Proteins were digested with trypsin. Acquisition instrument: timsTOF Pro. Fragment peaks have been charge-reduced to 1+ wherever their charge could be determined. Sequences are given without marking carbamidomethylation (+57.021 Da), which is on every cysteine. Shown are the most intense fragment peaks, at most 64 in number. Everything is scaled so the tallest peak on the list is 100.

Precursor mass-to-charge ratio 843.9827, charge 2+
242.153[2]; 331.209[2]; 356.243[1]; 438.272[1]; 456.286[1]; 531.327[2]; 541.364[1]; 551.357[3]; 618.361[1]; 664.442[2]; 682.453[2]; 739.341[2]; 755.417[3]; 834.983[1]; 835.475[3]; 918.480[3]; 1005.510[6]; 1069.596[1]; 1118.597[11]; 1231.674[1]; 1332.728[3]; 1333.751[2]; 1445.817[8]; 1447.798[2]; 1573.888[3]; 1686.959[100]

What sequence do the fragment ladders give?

The neutral mass is 1685.951 Da for the 2+ precursor at m/z 843.9827.

Take water plus a proton (19.018) as the start and read the y series from the C-terminus:
y? 331.209: +312.191 = a gap consistent with R + R
y? 531.327: +200.118 = a gap, perhaps L/I + S, or T + V
y? 618.361: +87.034 = S
y? 755.417: +137.056 = H
y? 918.480: +163.063 = Y
y? 1005.510: +87.030 = S
y? 1118.597: +113.087 = L/I
y? 1231.674: +113.077 = L/I
y? 1332.728: +101.054 = T
y? 1445.817: +113.089 = L/I
y? 1573.888: +128.071 = Q
Interval from the last y ion to the full peptide (MH+): 113.07 = L/I

b ladder as read from the N-terminus, with a proton (1.007) as the base:
b2 242.153: +241.146 = a gap, perhaps L/I + Q
b4 456.286: +214.133 = a gap, perhaps L/I + T
b6 682.453: +226.167 = a gap consistent with L/I + L/I
b? 1069.596: +387.143 = a gap that this step does not resolve

These singly charged ions give only part of the sequence: LQLTLLSYHS(200.118 Da)(312.191 Da). Each L may be isoleucine.

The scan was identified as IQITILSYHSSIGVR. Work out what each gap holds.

The gap of 200.118 is SI, calculated 200.116.
The gap of 312.191 is GVR, calculated 312.191.
Peptide mass: 1685.946 Da (calculated).

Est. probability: 99%
Peak identities:
* 242.153 = b2
* 331.209 = y3
* 438.272 = b4-H2O
* 456.286 = b4
* 531.327 = y5
* 551.357 = b5-H2O
* 618.361 = y6
* 664.442 = b6-H2O
* 682.453 = b6
* 755.417 = y7
* 834.983 = precursor-H2O++
* 835.475 = precursor-NH3++
* 918.480 = y8
* 1005.510 = y9
* 1069.596 = b9
* 1118.597 = y10
* 1231.674 = y11
* 1332.728 = y12
* 1445.817 = y13
* 1573.888 = y14
* 1686.959 = precursor